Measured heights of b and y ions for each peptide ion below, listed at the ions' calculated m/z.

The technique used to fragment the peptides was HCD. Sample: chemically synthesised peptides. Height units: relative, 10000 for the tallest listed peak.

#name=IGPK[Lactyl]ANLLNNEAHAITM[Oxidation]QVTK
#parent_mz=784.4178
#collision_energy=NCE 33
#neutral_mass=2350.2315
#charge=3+
(907.492,10000) <y_8>
(539.319,8594) <b_5>
(248.160,8521) <y_2>
(147.113,6064) <y_1>
(723.371,6025) <y_6>
(1044.551,4507) <y_9>
(836.455,4441) <y_7>
(942.486,3816) <y_17++>
(1115.588,3108) <y_10>
(171.113,3083) <b_2>
(793.404,2671) <y_14++>
(722.881,2424) <b_13++>
(347.229,2294) <y_3>
(522.779,2230) <y_9++>
(653.362,2129) <b_6>
(268.166,1719) <b_3>
(906.967,1603) <y_16++>
(468.282,1537) <b_4>
(736.862,1176) <y_13++>
(849.946,1011) <y_15++>
(766.446,947) <b_7>
(475.287,784) <y_4>
(1307.695,775) <b_12>

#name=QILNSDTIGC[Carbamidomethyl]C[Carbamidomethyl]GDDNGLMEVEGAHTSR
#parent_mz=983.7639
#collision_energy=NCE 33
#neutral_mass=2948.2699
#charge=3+
(1116.510,10000) <y_10>
(757.359,8350) <y_7>
(628.316,8169) <y_6>
(856.427,7319) <y_8>
(985.470,6953) <y_9>
(175.119,6948) <y_1>
(242.150,6914) <b_2>
(500.258,5298) <y_4>
(363.199,4062) <y_3>
(1032.912,3545) <y_19++>
(1400.659,2844) <y_13>
(571.295,2153) <y_5>
(1286.616,1887) <y_12>
(1687.734,1801) <y_16>
(262.151,1620) <y_2>

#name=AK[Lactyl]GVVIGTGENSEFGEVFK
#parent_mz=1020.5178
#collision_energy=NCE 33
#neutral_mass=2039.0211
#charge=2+
(428.250,10000) <b_4>
(329.182,5659) <b_3>
(1400.633,4573) <y_13>
(272.160,4050) <b_2>
(1513.717,2742) <y_14>
(726.382,1521) <y_6>
(1612.785,1399) <y_15>
(527.319,1285) <b_5>
(579.314,1237) <y_5>
(1242.564,1221) <y_11>
(147.113,1197) <y_1>
(1056.500,947) <y_9>
(294.181,850) <y_2>
(942.457,629) <y_8>
(1185.542,537) <y_10>
(1343.611,524) <y_12>
(1768.875,493) <y_17>
(393.250,407) <y_3>
(522.292,356) <y_4>

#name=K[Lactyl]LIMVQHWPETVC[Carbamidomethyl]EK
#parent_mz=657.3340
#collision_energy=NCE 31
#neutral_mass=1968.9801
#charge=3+
(147.113,10000) <y_1>
(314.207,9126) <b_2>
(427.292,6734) <b_3>
(785.459,1178) <b_6>
(558.332,1098) <b_4>
(922.518,927) <b_7>
(1534.809,822) <b_12>
(1185.536,785) <y_9>
(461.763,565) <b_7++>
(318.655,541) <y_5++>
(1108.597,314) <b_8>
(603.329,182) <b_9++>

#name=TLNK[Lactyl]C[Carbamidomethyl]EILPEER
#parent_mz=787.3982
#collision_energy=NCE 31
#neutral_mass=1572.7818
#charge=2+
(215.139,10000) <b_2>
(175.119,9849) <y_1>
(530.257,8174) <y_4>
(643.341,3838) <y_5>
(304.162,3440) <y_2>
(885.468,3328) <y_7>
(529.298,1951) <b_4>
(756.425,1454) <y_6>
(329.182,1415) <b_3>
(700.342,878) <b_11++>
(433.204,564) <y_3>
(818.371,433) <b_6>
(1399.677,202) <b_11>
(1044.539,176) <b_8>
(522.773,84) <b_8++>
(1141.592,69) <b_9>

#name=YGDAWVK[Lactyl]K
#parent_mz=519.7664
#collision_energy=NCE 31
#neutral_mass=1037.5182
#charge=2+
(347.229,10000) <y_2>
(875.462,8369) <y_7>
(336.119,5317) <b_3>
(632.377,5249) <y_4>
(446.297,4951) <y_3>
(818.441,4187) <y_6>
(147.113,3625) <y_1>
(703.414,2751) <y_5>
(407.156,1016) <b_4>
(352.211,298) <y_5++>
(593.235,244) <b_5>
(316.692,131) <y_4++>

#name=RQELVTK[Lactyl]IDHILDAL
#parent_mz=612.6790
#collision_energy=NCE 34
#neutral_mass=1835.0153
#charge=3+
(646.852,10000) <b_10++>
(817.449,9502) <b_13++>
(1155.637,5605) <b_9>
(132.102,4409) <y_1>
(703.394,3118) <b_11++>
(626.362,2107) <b_5>
(527.294,1952) <b_4>
(203.139,1782) <y_2>
(1040.610,1493) <b_8>
(414.210,1448) <b_3>
(927.526,1329) <b_7>
(759.936,1064) <b_12++>
(727.410,836) <b_6>
(852.968,792) <b_14++>
(1292.696,661) <b_10>
(455.256,637) <y_8++>
(364.208,312) <b_6++>
(464.267,272) <b_7++>
(681.393,187) <y_6>
(909.504,180) <y_8>
(1109.620,142) <y_9>
(796.420,139) <y_7>
(285.167,136) <b_2>
(318.166,135) <y_3>
(578.322,119) <b_9++>

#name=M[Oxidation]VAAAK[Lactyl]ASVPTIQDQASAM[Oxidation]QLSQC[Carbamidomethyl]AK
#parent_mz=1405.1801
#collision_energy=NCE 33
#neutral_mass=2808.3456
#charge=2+
(800.406,10000) <b_15++>
(460.222,9648) <b_5>
(731.376,9209) <b_7>
(660.339,8701) <b_6>
(1828.911,7617) <b_18>
(318.148,6172) <b_3>
(247.111,5493) <b_2>

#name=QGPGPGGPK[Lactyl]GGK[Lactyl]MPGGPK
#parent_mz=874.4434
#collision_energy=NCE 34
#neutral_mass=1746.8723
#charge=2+
(455.261,10000) <y_5>
(900.461,4102) <y_9>
(781.903,3621) <y_16++>
(704.866,3496) <y_14++>
(1197.630,2979) <y_11>
(1254.651,1871) <y_12>
(586.302,1635) <y_6>
(599.318,1484) <y_11++>
(244.166,1465) <y_2>
(301.187,1454) <y_3>
(1408.725,1315) <y_14>
(843.439,1166) <y_8>
(1311.673,1147) <y_13>
(358.208,801) <y_4>
(1465.747,783) <y_15>
(733.377,696) <y_15++>
(810.414,586) <y_17++>
(1100.577,525) <y_10>
(283.140,429) <b_3>
(147.113,414) <y_1>
(186.087,362) <b_2>
(627.829,343) <y_12++>
(786.418,307) <y_7>
(340.162,261) <b_4>
(551.257,239) <b_7>
(656.340,196) <y_13++>
(962.469,134) <b_11>

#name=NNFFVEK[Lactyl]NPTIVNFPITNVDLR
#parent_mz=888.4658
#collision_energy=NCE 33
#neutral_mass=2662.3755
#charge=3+
(927.526,10000) <y_8>
(288.203,3892) <y_2>
(1188.637,3354) <y_10>
(376.162,3074) <b_3>
(229.093,2422) <b_2>
(1287.706,2146) <y_11>
(1074.594,1942) <y_9>
(717.389,1740) <y_6>
(175.119,1616) <y_1>
(830.473,1151) <y_7>
(1501.837,1135) <y_13>
(622.298,944) <b_5>
(523.230,889) <b_4>
(616.341,698) <y_5>
(1065.500,690) <b_8>
(464.267,689) <y_8++>
(1598.890,582) <y_14>
(1400.790,525) <y_12>
(951.457,473) <b_7>
(751.341,380) <b_6>
(644.356,350) <y_11++>
(537.801,330) <y_9++>
(403.230,276) <y_3>
(1475.753,264) <b_12>
(795.402,223) <b_13++>
(359.198,183) <y_6++>

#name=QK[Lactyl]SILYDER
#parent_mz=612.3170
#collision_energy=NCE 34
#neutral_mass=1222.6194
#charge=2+
(895.452,10000) <y_7>
(304.162,9995) <y_2>
(695.336,5674) <y_5>
(175.119,4751) <y_1>
(582.252,2759) <y_4>
(808.420,2086) <y_6>
(329.182,1682) <b_2>
(419.188,1009) <y_3>
(1095.568,878) <y_8>
(416.214,534) <b_3>

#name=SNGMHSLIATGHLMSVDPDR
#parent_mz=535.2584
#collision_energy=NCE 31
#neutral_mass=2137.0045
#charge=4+
(387.199,10000) <y_3>
(175.119,3372) <y_1>
(819.367,2812) <y_7>
(649.812,2028) <y_12++>
(688.326,1707) <y_6>
(502.226,1543) <y_4>
(202.082,1335) <b_2>
(932.451,1290) <y_8>
(727.319,1143) <b_7>
(194.103,1019) <y_3++>
(646.317,996) <y_18+++>
(614.293,774) <y_11++>
(563.769,637) <y_10++>
(601.294,605) <y_5>
(290.146,588) <y_2>
(603.788,548) <b_12++>
(706.354,523) <y_13++>
(660.330,438) <b_13++>
(583.630,413) <y_16+++>
(614.235,370) <b_6>
(840.403,359) <b_8>
(684.331,348) <y_19+++>
(546.269,330) <b_16+++>
(527.203,328) <b_5>
(806.412,322) <y_15++>
(1069.510,303) <y_9>
(251.616,232) <y_4++>
(456.224,228) <b_9++>
(259.104,210) <b_3>
(725.850,208) <b_14++>
(301.151,202) <y_5++>
(769.366,187) <b_15++>
(655.305,160) <b_19+++>
(1298.616,157) <y_12>
(1126.531,132) <y_10>
(1227.579,124) <y_11>
(390.144,101) <b_4>
(874.941,92) <y_16++>
(364.163,88) <b_7++>
(410.187,87) <y_7++>
(982.454,85) <b_19++>
(762.896,78) <y_14++>
(818.900,76) <b_16++>
(466.729,73) <y_8++>
(1411.700,69) <y_13>
(307.621,62) <b_6++>
(940.461,39) <y_17++>
(1206.568,29) <b_12>
(1319.652,19) <b_13>
(506.748,14) <b_10++>